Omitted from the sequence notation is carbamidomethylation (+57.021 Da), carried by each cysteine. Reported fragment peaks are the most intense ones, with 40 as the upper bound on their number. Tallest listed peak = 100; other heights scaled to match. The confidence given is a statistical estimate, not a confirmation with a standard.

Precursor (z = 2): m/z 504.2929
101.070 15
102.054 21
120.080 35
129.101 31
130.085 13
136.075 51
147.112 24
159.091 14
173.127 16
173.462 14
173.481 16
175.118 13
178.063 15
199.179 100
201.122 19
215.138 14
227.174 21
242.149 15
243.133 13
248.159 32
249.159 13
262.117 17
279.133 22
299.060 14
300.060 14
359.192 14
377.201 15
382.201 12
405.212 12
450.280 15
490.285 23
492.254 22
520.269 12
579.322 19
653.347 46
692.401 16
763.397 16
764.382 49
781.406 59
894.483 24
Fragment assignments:
147.11,y1 +K
248.16,y2 +T
377.20,y3 +E
490.29,y4 +L
653.35,y5 +Y
781.41,y6 +Q
894.48,y7 +L
227.17,b2 +LL
129.10,y1-H2O
130.09,y1-NH3
359.19,y3-H2O
763.40,y6-H2O
764.38,y6-NH3
382.20,y6-H2O++
199.18,a2
215.14,internal-LE-CO
242.15,internal-LQ
243.13,internal-LE
405.21,internal-LQY
101.07,Q immonium
102.05,E immonium
136.08,Y immonium
Best candidate: LLQYLETK
ID confidence: 99%
Modifications: none
Calculated mass: 1006.5699 Da
Precursor mass error: +1.3 ppm
Bond coverage: 7 of 7
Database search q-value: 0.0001
Order taken from the database: none

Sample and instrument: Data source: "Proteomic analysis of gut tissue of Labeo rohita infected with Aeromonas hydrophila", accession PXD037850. This sample is of Labeo rohita origin. The sample: material: intestine tissue; treatment: vehicle (PBS injection); time: 48 hours post infection. Digestion was done with trypsin. Note that the data were acquired on Orbitrap Fusion with HCD fragmentation.